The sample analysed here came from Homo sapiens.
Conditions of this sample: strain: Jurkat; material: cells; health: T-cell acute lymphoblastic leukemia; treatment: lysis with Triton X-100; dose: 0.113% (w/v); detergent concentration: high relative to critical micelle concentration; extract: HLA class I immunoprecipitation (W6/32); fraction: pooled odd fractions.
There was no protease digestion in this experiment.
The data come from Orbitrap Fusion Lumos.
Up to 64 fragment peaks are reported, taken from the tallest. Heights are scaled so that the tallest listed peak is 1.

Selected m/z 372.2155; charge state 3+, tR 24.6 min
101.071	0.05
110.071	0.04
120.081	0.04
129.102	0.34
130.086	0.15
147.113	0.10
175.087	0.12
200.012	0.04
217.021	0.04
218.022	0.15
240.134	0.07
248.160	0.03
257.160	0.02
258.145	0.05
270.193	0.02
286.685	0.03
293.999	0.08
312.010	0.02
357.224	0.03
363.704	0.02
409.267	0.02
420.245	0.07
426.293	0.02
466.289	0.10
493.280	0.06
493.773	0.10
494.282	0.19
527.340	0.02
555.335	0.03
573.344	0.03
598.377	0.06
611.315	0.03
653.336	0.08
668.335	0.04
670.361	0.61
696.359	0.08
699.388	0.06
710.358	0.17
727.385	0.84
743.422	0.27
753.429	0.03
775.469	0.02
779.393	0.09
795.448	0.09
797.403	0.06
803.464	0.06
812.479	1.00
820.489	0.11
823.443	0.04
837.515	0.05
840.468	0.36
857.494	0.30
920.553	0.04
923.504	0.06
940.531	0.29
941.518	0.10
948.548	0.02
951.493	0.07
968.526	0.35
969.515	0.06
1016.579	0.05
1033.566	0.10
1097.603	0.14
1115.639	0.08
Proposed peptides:
  RLREDGIQK: very high, 99%
Modified residues: none | Formula: C46H83N17O15 | Bond coverage: 7 of 8 | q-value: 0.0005 | Precursor neutral mass: 1113.625 Da
Matched peaks: y1 147.113, b2 270.193, b3 426.293, b4 555.335, b5 670.361, b6 727.385, b7 840.468, b8 968.526, y1-H2O 129.102, y1-NH3 130.086, y2-H2O 257.160, y2-NH3 258.145, b3-NH3 409.267, b5-NH3 653.336, b6-NH3 710.358, b7-NH3 823.443, b8-NH3 951.493, a4 527.340, a6 699.388, a8 940.531, imm. Q 101.071